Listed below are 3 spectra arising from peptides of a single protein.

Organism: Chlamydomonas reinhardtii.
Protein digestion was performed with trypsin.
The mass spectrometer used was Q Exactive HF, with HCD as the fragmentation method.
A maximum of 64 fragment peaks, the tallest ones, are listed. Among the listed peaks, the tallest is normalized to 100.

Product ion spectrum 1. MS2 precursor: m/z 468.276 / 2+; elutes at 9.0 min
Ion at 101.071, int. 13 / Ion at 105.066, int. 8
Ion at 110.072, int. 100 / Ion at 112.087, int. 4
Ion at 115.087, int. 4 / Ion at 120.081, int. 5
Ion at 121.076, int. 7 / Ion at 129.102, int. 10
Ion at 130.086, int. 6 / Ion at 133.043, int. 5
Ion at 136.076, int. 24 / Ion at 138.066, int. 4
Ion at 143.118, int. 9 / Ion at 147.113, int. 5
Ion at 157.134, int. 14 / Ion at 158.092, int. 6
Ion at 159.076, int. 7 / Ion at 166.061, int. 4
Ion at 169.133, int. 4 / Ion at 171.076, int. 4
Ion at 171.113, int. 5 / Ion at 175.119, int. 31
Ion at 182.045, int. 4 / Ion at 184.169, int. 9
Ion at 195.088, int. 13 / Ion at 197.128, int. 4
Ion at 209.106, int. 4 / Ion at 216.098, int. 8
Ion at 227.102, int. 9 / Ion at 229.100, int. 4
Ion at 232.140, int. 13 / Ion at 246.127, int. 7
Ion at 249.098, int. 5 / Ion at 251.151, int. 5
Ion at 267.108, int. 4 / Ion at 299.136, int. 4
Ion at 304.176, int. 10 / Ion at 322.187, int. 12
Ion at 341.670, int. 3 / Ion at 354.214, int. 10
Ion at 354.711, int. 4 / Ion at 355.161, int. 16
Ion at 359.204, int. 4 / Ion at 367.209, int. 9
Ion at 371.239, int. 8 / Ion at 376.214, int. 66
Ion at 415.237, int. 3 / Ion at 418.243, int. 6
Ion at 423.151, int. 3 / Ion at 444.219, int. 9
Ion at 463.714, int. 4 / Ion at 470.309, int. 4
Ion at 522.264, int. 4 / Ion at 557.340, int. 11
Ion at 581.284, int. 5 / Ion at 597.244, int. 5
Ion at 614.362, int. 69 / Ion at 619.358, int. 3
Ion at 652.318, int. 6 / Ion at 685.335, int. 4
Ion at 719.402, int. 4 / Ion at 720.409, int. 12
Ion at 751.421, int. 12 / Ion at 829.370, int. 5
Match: ALHGSVPVR
P(correct): 99%
Peak identities: y1 +R 175.119, y3 +PV 371.239, y4 +V 470.309, y5 +S 557.340, y6 +G 614.362, y7 +H 751.421, y7++ 376.214, b3 +ALH 322.187, y1-NH3 158.092, y3-NH3 354.214, y7-H2O++ 367.209, b3-H2O 304.176, a2 157.134, internal VP-CO 169.133, internal HG 195.088, internal VP 197.128, internal LH 251.151, H immonium 110.072, R-NH3 immonium 112.087

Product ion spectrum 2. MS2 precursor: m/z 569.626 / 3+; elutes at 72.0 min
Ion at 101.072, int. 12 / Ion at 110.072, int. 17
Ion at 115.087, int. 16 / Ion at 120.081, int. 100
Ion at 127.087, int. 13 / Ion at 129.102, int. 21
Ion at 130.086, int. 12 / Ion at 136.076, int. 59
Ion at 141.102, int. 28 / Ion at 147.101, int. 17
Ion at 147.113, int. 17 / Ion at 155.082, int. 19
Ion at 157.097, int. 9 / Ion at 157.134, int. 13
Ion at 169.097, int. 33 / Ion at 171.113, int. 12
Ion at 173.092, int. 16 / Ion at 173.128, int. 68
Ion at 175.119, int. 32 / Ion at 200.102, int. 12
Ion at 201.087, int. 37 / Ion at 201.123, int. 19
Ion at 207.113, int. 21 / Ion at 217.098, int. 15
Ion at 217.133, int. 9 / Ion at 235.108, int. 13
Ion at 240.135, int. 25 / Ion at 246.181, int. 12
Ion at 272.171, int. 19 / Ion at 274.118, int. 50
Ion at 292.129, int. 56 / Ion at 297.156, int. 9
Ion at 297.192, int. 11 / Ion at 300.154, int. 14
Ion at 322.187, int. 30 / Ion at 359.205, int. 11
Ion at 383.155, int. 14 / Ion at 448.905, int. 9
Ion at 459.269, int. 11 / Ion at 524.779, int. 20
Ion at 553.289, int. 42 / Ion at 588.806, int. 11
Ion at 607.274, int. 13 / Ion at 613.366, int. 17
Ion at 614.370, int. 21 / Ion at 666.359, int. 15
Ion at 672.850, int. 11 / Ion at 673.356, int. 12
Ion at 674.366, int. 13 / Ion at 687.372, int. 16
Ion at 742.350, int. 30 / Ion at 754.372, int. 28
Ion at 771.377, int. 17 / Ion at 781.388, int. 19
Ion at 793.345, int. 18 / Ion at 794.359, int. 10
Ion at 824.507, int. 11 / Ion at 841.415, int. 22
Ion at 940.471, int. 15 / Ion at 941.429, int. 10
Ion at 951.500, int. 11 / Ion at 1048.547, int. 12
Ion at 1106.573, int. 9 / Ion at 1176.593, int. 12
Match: FSGAPAAGPGLDIGHSPR
P(correct): 99%
Peak identities: y1 +R 175.119, y2 +P 272.171, y3 +S 359.205, y5 +GH 553.289, y6 +I 666.359, y7 +D 781.388, y9 +GL 951.500, y10 +P 1048.547, y10++ 524.779, y12 +AG 1176.593, y12++ 588.806, y14++ +PA 672.850, b2 +FS 235.108, b3 +G 292.129, b2-H2O 217.098, b3-H2O 274.118, a2 207.113, internal AAG 200.102, internal APA 240.135, internal GAPA 297.156, H immonium 110.072, F immonium 120.081, y14++ iso1 673.356

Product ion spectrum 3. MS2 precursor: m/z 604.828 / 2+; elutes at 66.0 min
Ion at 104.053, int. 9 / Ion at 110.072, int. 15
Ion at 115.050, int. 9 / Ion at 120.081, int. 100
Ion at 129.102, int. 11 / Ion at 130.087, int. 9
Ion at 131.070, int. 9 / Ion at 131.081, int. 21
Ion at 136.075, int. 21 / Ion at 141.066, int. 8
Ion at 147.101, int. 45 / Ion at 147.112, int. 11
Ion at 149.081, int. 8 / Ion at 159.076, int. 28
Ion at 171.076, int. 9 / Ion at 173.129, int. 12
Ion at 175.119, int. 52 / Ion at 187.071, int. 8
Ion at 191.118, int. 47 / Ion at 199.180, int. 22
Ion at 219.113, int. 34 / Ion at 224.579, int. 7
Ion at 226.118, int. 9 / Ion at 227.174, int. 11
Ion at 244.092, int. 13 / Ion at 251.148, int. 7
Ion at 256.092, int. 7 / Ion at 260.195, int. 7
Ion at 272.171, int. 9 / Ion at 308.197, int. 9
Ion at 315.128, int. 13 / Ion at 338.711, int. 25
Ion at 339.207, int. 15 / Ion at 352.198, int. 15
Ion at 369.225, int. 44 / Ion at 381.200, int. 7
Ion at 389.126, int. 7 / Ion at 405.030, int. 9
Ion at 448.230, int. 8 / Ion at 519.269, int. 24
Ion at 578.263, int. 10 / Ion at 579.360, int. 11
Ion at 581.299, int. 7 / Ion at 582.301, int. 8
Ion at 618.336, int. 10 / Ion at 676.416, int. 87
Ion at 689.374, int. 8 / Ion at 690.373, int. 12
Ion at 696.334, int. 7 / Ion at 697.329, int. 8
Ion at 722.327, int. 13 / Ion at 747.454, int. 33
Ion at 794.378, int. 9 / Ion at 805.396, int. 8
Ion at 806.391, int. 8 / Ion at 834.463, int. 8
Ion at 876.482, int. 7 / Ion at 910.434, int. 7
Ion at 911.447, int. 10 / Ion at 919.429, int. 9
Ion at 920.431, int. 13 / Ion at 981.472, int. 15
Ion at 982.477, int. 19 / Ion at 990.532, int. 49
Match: FAGGEAPPLPPR
P(correct): 99%
Peak identities: y1 +R 175.119, y2 +P 272.171, y3 +P 369.225, y5 +PL 579.360, y6 +P 676.416, y6++ 338.711, y7 +A 747.454, y8 +E 876.482, y10 +GG 990.532, b2 +FA 219.113, y3-NH3 352.198, a2 191.118, internal GG 115.050, internal GE-CO 159.076, internal GE 187.071, internal GGE 244.092, internal PPL 308.197, internal AGGE 315.128, F immonium 120.081

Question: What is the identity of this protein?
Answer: Uncharacterized protein (CHLRE_12g511350v5, A0A2K3D2K7).

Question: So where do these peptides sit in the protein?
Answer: FSGAPAAGPGLDIGHSPR (535-552), FAGGEAPPLPPR (553-564), ALHGSVPVR (779-787).

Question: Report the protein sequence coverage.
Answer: 4% of the sequence (39 out of 931 residues).